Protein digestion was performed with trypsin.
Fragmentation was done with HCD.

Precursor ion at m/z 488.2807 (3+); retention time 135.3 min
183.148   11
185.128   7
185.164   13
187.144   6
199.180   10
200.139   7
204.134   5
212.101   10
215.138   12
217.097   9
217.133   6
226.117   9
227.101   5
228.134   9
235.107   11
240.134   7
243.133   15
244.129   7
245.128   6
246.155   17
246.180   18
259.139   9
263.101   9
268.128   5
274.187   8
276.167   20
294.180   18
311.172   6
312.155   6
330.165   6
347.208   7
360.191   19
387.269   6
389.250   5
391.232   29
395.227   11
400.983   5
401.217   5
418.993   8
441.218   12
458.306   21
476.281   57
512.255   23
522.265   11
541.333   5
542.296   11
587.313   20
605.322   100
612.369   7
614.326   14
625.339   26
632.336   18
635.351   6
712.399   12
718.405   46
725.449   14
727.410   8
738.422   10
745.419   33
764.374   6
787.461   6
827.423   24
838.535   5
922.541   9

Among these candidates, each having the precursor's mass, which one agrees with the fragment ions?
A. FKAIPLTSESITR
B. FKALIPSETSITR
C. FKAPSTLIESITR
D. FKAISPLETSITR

The answer is C, FKAPSTLIESITR. Matched b and y ions by option: 5 for A, 4 for B, 8 for C and 4 for D.

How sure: very strong, 99%
Annotation: 389.25 = y(3) | 476.28 = y(4) | 605.32 = y(5) | 718.41 = y(6) | 276.17 = b(2) | 347.21 = b(3) | 632.34 = b(6) | 745.42 = b(7) | 259.14 = y(2)-NH3 | 587.31 = y(5)-H2O | 614.33 = b(6)-H2O | 727.41 = b(7)-H2O | 312.16 = internal IES-H2O | 330.17 = internal IES